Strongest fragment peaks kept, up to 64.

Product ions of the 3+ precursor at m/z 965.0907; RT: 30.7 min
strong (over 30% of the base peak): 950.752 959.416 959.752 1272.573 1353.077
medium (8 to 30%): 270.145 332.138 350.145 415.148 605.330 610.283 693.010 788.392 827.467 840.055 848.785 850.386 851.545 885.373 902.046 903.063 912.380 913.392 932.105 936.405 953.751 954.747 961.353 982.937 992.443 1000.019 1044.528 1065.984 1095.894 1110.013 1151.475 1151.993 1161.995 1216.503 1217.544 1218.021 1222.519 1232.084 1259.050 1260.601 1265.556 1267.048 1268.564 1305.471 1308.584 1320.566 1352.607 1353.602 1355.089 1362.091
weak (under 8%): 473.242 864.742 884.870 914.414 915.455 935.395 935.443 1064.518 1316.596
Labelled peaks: none made
Peptide call: no peptide assigned
Observed mass: 2892.250 Da

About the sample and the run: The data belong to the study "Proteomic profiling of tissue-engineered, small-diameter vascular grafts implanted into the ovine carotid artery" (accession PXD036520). Sample organism: Ovis aries. Proteolysis was carried out with trypsin. The instrument was timsTOF Pro.